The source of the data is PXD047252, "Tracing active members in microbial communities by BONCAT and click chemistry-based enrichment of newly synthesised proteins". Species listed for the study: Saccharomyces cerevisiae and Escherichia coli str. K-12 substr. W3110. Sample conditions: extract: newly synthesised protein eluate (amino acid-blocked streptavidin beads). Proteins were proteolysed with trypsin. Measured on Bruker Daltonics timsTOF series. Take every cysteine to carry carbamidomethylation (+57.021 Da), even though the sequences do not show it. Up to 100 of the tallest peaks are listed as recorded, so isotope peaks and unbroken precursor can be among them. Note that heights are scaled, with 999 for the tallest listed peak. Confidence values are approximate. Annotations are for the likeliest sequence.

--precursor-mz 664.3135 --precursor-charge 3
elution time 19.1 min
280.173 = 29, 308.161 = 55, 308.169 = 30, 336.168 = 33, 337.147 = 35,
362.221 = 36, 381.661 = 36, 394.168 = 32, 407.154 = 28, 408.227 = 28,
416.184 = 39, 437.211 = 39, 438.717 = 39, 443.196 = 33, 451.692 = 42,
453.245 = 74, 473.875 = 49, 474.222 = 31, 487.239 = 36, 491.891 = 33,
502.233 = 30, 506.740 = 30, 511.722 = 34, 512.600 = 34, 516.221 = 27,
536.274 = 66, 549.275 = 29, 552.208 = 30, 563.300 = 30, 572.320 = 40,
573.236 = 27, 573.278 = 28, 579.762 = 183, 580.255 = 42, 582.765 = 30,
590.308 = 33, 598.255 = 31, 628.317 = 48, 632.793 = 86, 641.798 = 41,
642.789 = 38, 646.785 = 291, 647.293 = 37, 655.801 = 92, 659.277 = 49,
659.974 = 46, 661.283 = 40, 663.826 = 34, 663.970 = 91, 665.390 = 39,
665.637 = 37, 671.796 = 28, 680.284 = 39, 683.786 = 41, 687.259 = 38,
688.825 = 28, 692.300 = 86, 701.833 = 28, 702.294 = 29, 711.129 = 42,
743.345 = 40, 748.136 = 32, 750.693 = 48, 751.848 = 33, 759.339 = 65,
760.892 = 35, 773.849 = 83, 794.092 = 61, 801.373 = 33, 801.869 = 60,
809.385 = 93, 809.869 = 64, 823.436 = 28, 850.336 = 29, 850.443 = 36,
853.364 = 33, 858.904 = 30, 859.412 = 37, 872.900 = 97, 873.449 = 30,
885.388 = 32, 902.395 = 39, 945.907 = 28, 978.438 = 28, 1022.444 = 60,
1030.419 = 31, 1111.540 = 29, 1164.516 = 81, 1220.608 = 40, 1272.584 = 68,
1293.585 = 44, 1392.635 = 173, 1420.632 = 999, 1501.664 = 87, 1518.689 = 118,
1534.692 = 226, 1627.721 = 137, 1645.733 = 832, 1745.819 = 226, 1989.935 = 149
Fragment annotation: 1220.608: y11, 885.388: b8, 443.196: b8(2+), 1022.444: b9 +H, 511.722: b9(2+), 1164.516: b11 +AA, 582.765: b11(2+), 646.785: b12(2+) +Q, 1420.632: b13 +Q, 759.339: b14(2+) +P, 1645.733: b15 +Q, 872.900: b16(2+) +V, 487.239: b5-H2O, 702.294: b13-NH3(2+), 1627.721: b15-H2O, 1392.635: a13, 453.245: internal QPQV
Interpretation: VYAGNEHNHAAQQPQVLD
Confidence: almost certain
Elemental formula: C85H127N27O29 | Theoretical neutral mass: 1989.9293 Da | Error: -5.3 ppm | Intensity explained: 42% | Protein: Large ribosomal subunit protein uL13 (rplM, P0AA12) | Neutral mass: 1989.919 Da | Specificity: one end was not made by the enzyme | Order not fixed by the main ion series: V1-H7, L17-D18